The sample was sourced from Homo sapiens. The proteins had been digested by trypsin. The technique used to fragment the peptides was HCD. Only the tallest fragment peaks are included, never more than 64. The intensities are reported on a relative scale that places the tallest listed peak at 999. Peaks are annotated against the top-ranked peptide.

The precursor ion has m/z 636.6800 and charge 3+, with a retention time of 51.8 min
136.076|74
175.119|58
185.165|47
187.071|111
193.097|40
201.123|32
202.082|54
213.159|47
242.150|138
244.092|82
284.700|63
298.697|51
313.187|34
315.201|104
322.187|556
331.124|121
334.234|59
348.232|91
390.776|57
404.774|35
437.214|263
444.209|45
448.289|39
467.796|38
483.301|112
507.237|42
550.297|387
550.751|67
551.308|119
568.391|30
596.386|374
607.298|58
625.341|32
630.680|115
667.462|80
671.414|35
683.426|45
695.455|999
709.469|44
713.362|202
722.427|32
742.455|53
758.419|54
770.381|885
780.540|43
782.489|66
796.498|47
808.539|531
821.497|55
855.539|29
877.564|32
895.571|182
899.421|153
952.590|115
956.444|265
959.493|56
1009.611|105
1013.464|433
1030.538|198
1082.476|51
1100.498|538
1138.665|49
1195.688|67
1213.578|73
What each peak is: 175.119 y1+ | 322.187 y2+ | 437.214 y3+ | 550.297 y4+ | 713.362 y5+ | 770.381 y6+ | 899.421 y7+ | 956.444 y8+ | 1013.464 y9+ | 507.237 y9++ | 1100.498 y10+ | 550.751 y10++ | 1213.578 y11+ | 607.298 y11++ | 483.301 b4+ | 596.386 b5+ | 298.697 b5++ | 695.455 b6+ | 348.232 b6++ | 808.539 b7+ | 404.774 b7++ | 895.571 b8+ | 448.289 b8++ | 952.590 b9+ | 1009.611 b10+ | 1138.665 b11+ | 877.564 b8-H2O+ | 467.796 b9-H2O++ | 568.391 a5+ | 667.462 a6+ | 780.540 a7+ | 630.680 prec-H2O+++ | 185.165 internal VL-CO | 187.071 internal GE | 201.123 internal LS | 202.082 internal SGG | 213.159 internal VL | 244.092 internal GGE | 331.124 internal SGGE | 136.076 immonium Y
Suggested sequence: LRNVLVLSGGEGYIDFR (0.99)
Molecular formula: C86H138N24O25
Calculated mass: 1907.0265 Da
Backbone bonds with an ion: 13 of 16
Protein match: C-Jun-amino-terminal kinase-interacting protein 3 (MAPK8IP3, Q9UPT6)
Location: 1279-1295